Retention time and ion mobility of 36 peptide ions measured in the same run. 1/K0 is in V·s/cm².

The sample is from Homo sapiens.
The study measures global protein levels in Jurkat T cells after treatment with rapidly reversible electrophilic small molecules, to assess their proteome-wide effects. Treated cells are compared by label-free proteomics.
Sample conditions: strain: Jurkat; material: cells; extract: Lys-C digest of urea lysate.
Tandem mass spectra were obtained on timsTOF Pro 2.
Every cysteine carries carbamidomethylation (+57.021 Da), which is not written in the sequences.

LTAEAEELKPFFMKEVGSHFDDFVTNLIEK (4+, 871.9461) RT 49.0 min; 1/K0 = 1.013
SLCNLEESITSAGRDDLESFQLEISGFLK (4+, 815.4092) RT 56.4 min; 1/K0 = 1.020
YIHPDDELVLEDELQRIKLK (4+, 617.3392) RT 38.0 min; 1/K0 = 0.864
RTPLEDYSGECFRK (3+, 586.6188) RT 24.5 min; 1/K0 = 0.887
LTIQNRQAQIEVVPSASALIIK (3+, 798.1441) RT 37.6 min; 1/K0 = 1.082
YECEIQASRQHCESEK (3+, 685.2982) RT 15.7 min; 1/K0 = 0.882
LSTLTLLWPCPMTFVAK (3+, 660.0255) RT 52.3 min; 1/K0 = 0.844
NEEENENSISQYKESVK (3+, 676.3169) RT 21.6 min; 1/K0 = 0.905
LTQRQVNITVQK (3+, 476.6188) RT 20.8 min; 1/K0 = 0.816
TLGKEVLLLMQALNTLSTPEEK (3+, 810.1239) RT 54.0 min; 1/K0 = 1.061
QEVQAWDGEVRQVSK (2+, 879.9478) RT 25.3 min; 1/K0 = 1.082
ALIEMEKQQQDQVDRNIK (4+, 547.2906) RT 24.9 min; 1/K0 = 0.842
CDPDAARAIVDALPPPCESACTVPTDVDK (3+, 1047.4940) RT 36.3 min; 1/K0 = 0.970
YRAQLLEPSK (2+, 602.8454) RT 22.3 min; 1/K0 = 0.915
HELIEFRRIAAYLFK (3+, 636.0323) RT 40.9 min; 1/K0 = 0.864
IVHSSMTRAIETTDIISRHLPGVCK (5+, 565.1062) RT 31.6 min; 1/K0 = 0.847
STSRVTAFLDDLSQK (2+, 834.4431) RT 35.4 min; 1/K0 = 1.095
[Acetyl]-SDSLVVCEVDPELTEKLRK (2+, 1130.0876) RT 36.9 min; 1/K0 = 1.243
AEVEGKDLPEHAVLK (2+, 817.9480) RT 22.8 min; 1/K0 = 1.078
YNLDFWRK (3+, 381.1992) RT 32.8 min; 1/K0 = 0.718
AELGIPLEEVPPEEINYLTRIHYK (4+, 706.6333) RT 42.5 min; 1/K0 = 0.928
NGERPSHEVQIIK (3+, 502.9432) RT 18.4 min; 1/K0 = 0.824
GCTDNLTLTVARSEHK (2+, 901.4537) RT 23.2 min; 1/K0 = 1.142
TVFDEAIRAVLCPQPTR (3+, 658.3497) RT 45.2 min; 1/K0 = 0.884
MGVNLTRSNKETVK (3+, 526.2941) RT 18.6 min; 1/K0 = 0.839
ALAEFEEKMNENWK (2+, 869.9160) RT 31.9 min; 1/K0 = 1.135
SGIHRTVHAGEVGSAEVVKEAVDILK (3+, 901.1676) RT 33.2 min; 1/K0 = 1.171
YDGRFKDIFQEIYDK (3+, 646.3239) RT 37.8 min; 1/K0 = 0.835
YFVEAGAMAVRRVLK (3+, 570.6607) RT 33.2 min; 1/K0 = 0.863
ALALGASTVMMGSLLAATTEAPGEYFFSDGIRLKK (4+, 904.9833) RT 52.6 min; 1/K0 = 1.067
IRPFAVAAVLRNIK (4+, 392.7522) RT 36.0 min; 1/K0 = 0.758
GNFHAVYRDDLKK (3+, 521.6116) RT 18.5 min; 1/K0 = 0.803
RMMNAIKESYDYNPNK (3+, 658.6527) RT 22.9 min; 1/K0 = 0.918
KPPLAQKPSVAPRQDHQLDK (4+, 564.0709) RT 16.7 min; 1/K0 = 0.874
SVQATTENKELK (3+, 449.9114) RT 15.3 min; 1/K0 = 0.751
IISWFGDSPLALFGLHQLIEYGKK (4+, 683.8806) RT 52.3 min; 1/K0 = 0.903